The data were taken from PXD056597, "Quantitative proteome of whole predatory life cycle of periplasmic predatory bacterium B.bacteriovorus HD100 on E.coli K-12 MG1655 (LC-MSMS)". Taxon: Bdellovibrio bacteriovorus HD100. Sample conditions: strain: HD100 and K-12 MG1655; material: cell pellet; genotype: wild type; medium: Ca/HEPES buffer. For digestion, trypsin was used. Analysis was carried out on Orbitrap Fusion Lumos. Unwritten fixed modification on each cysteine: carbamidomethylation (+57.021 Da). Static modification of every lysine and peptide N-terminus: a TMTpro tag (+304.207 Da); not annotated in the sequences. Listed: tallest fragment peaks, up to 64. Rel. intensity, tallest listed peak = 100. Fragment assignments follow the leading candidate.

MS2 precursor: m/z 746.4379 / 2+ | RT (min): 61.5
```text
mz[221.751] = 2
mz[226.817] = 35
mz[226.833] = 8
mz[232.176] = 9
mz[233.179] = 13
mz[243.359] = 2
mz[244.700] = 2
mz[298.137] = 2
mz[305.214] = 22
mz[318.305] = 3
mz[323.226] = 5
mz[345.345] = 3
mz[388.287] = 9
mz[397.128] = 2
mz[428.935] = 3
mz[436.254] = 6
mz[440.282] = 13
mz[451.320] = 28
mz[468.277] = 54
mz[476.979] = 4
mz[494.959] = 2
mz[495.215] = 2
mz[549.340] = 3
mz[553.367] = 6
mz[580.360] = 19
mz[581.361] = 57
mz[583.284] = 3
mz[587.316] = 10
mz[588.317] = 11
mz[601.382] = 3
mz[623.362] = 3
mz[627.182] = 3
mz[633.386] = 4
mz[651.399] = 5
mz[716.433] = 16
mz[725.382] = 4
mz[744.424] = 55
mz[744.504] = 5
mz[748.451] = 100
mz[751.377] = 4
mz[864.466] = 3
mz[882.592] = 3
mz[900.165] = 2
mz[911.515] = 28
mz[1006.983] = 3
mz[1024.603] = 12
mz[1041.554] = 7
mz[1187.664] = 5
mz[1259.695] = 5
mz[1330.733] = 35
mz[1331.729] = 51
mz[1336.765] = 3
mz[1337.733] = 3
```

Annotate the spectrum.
{"y1 +K": 451.320, "y2 +E": 580.360, "y3 +A": 651.399, "y4 +P": 748.451, "y5 +Y": 911.515, "y6 +L": 1024.603, "b1 +Y": 468.277, "b2 +L": 581.361, "b3 +Y": 744.424, "b6 +PAE": 1041.554, "y3-H2O": 633.386, "a1": 440.282, "a2": 553.367, "a3": 716.433, "int. PAE": 298.137, "intact tag": 305.214}

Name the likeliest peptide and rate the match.
YLYPAEK
Assignment confidence: 99%
Close rivals: n/a